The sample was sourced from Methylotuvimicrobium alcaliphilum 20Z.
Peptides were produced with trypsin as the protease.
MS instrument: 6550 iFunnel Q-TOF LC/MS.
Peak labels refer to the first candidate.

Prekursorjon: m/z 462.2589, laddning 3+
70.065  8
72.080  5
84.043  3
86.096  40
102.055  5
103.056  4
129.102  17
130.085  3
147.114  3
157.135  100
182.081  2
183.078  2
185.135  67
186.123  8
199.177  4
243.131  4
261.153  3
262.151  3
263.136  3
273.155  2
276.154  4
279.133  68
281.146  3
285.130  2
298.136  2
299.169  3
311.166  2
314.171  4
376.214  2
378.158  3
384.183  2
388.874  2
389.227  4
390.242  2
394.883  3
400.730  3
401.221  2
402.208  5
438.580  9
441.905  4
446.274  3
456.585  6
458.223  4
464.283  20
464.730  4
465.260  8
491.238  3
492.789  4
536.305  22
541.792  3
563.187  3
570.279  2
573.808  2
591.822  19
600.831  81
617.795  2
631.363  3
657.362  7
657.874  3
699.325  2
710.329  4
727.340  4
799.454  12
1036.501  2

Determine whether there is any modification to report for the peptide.
None to report.

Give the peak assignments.
70.065	imm. P
84.043	imm. E-H2O
86.096	imm. L/I
102.055	imm. E
129.102	y1-H2O
130.085	y1-NH3
147.114	y1
157.135	a2
186.123	internal GK
273.155	internal SGK
276.154	y2
314.171	b3
438.580	y12^3+
456.585	precursor-NH3^3+
458.223	b5
464.283	y8^2+
492.789	y9^2+
536.305	y10^2+
591.822	y11-H2O^2+
600.831	y11^2+
631.363	y5
657.362	y12^2+
799.454	y7

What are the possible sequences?
1. ALESGKPAEIIEK [secure]